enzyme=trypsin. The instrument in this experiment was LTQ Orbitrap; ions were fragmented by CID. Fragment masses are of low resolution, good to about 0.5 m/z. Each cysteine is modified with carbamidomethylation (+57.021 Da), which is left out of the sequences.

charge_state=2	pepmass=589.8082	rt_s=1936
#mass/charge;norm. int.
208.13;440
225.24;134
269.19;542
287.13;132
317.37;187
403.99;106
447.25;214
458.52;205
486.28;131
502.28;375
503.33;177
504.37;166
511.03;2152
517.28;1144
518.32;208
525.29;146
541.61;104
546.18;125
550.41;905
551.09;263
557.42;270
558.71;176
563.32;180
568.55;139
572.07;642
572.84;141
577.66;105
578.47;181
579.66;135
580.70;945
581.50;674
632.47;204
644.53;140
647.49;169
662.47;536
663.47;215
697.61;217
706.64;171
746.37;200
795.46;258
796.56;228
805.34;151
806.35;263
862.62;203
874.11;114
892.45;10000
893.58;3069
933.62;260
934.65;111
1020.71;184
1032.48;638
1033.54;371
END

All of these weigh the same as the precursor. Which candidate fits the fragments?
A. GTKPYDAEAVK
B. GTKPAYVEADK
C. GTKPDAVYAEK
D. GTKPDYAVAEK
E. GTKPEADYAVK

A, sequence GTKPYDAEAVK. Matched fragment ions of the b and y series: 12 for A, 6 for B, 6 for C, 8 for D and 9 for E.

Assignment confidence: 0.99
Assignments: {"269.19": "b3-H2O", "511.03": "y9^2+", "517.28": "y5", "518.32": "y5 13C", "580.70": "prec-H2O^2+", "632.47": "y6", "662.47": "b6", "663.47": "b6 13C", "795.46": "y7", "862.62": "b8", "892.45": "y8", "893.58": "y8 13C", "933.62": "b9", "934.65": "b9 13C", "1032.48": "b10", "1033.54": "b10 13C"}